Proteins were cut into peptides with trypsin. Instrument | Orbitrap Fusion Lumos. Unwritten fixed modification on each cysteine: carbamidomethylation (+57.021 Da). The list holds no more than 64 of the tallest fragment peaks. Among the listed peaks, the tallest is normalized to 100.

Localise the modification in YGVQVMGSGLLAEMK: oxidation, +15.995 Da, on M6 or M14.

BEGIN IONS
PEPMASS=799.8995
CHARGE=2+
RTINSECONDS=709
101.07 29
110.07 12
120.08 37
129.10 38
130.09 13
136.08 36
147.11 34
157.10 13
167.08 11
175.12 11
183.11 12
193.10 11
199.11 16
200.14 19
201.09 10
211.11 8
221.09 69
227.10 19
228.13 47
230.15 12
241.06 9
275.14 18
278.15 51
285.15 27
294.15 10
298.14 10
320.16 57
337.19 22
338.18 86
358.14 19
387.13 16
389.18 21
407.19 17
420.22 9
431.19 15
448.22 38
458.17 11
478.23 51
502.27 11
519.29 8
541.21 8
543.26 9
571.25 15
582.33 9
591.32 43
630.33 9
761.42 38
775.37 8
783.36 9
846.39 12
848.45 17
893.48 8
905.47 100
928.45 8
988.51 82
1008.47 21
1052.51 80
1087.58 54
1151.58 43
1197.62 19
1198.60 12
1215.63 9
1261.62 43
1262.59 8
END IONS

The residue carrying it is M6: YGVQVM[Oxidation]GSGLLAEMK. y2 at 278.15, y4 at 478.23 and y9 at 905.47 can be explained by M6 but not by M14.

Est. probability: 99%
Matched peaks: 905.47 -> y9 | 988.51 -> y10-CH4SO | 1052.51 -> y10 | 221.09 -> b2 | 320.16 -> b3 | 1087.58 -> y11-CH4SO | 478.23 -> y4 | 278.15 -> y2 | 228.13 -> internal VQ | 591.32 -> y5 | 1151.58 -> y11 | 1261.62 -> y12-H2O | 448.22 -> b4 | 129.10 -> y1-H2O | 761.42 -> y7 | 136.08 -> imm. Y | 147.11 -> y1 | 101.07 -> imm. Q | 285.15 -> internal GVQ | 1008.47 -> b10 | 389.18 -> y3-H2O | 200.14 -> internal VQ-CO | 848.45 -> y8 | 407.19 -> y3 | 431.19 -> b4-NH3 | 157.10 -> internal GV | 130.09 -> y1-NH3 | 193.10 -> a2 | 201.09 -> internal AE | 420.22 -> a4 | 1215.63 -> y12-CH4SO